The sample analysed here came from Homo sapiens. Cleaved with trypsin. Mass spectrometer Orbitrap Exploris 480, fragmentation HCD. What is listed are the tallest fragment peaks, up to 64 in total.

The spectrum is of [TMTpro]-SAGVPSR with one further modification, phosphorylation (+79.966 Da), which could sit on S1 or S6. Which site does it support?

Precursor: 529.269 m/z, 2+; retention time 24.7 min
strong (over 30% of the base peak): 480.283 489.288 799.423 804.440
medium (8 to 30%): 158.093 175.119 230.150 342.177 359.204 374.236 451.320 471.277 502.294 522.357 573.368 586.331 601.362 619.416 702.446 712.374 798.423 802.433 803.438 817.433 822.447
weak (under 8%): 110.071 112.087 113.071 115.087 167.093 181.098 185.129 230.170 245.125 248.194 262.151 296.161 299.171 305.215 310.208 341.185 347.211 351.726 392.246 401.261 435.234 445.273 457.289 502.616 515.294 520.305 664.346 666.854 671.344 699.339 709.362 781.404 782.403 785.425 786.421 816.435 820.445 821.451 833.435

The site of modification is S1; the peptide is [TMTpro]-S[Phospho]AGVPSR. S1 accounts for y3 at 359.204, y5 at 515.294 and y6 at 586.331, which S6 cannot do.

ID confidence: 90%
Peak identities:
y1	175.119
y2	262.151
y3	359.204
y5	515.294
y6	586.331
b4	699.339
y1-NH3	158.093
y2-NH3	245.125
y3-NH3	342.177
b2-H3PO4	445.273
b3-H3PO4	502.294
b4-H3PO4	601.362
a4	671.344
prec-H3PO4++	480.283
imm. R-NH3	112.087
cleaved tag	305.215